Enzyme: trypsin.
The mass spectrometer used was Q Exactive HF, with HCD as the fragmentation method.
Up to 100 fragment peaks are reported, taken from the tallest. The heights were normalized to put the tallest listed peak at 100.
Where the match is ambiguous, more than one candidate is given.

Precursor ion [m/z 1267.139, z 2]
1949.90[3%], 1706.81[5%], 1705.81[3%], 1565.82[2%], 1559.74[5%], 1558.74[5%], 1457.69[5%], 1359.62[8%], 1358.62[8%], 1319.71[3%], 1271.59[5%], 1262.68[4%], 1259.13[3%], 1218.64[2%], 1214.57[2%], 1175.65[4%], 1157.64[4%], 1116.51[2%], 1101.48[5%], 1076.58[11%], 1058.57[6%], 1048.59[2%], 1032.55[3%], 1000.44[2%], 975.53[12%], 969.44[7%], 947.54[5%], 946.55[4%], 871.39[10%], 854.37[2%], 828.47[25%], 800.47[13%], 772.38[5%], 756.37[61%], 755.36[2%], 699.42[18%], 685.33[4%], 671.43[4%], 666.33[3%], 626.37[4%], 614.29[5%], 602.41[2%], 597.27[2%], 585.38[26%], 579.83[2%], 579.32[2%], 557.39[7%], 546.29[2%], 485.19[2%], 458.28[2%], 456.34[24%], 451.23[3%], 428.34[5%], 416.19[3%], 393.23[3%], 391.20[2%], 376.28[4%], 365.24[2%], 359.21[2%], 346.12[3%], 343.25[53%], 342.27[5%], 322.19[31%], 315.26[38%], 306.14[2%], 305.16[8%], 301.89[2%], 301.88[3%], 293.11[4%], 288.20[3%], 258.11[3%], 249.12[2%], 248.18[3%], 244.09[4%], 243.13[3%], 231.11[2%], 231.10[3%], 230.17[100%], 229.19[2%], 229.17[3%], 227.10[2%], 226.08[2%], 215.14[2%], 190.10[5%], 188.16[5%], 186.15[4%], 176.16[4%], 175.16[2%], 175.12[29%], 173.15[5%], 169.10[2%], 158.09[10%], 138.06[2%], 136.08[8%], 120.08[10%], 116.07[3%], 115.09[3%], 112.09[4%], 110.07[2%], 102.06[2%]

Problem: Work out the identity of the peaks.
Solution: 175.12 = y1, 322.19 = y2, 451.23 = y3, 614.29 = y4, 685.33 = y5, 756.37 = y6, 871.39 = y7, 1000.44 = y8, 1101.48 = y9, 1214.57 = y10, 1271.59 = y11, 1358.62 = y12, 1457.69 = y13, 1558.74 = y14, 1705.81 = y15, 343.25 = b1, 456.34 = b2, 585.38 = b3, 699.42 = b4, 828.47 = b5, 975.53 = b6, 1076.58 = b7, 1175.65 = b8, 1262.68 = b9, 1319.71 = b10, 158.09 = y1-NH3, 305.16 = y2-NH3, 597.27 = y4-NH3, 854.37 = y7-NH3, 1058.57 = b7-H2O, 1157.64 = b8-H2O, 315.26 = a1, 428.34 = a2, 557.39 = a3, 671.43 = a4, 800.47 = a5, 947.54 = a6, 1048.59 = a7, 215.14 = internal LT, 226.08 = internal EN-H2O, 231.10 = internal TE, 231.11 = internal FT-H2O, 243.13 = internal LE, 244.09 = internal EN, 249.12 = internal FT, 258.11 = internal DAA, 293.11 = internal YE, 306.14 = internal AAY, 346.12 = internal TED, 102.06 = Imm-E, 112.09 = Imm-R-NH3, 120.08 = Imm-F, 136.08 = Imm-Y, 230.17 = cleaved tag, 1359.62 = y12 13C, 1559.74 = y14 13C, 1706.81 = y15 13C

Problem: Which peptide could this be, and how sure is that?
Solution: [TMT6plex]-ILENEFTVSGLTEDAAYEFR [99%]

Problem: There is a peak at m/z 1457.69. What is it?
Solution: At m/z 1457.69: y13, corresponding to the last 13 residues (VSGLTEDAAYEFR), charge 1+.